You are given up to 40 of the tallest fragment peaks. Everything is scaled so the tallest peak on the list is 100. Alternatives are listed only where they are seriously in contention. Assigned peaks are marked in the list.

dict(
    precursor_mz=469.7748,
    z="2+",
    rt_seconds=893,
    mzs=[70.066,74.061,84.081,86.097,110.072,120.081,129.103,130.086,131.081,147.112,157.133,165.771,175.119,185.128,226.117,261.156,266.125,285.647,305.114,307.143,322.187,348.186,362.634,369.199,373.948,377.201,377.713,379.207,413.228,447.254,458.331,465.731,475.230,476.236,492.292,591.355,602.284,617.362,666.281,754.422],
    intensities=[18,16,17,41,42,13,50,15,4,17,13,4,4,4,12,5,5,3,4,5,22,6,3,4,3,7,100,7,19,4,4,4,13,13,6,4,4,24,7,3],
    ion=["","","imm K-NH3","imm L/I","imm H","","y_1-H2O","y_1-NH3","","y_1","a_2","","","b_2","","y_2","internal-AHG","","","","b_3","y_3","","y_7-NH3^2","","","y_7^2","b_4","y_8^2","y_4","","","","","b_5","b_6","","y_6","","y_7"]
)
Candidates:
* LAHGIVSNK (99%)
Elemental formula: C41H71N13O12
Calculated monoisotopic mass: 937.5345 Da
Explained intensity: 74%
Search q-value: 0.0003
Source protein: Protein CutA homolog (PSYICH_LOCUS12993, A0A9P0D8D5)
Residues: 62-70
Protein's organism: Psylliodes chrysocephalus
Measured neutral mass: 937.535 Da
Stretches of unproven order: none

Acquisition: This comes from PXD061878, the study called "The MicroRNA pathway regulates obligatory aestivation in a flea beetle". Sample from Psylliodes chrysocephalus. Sample conditions: material: whole body, adult females (pool of 4). Digestion protease: trypsin. These are HCD spectra acquired on Q Exactive.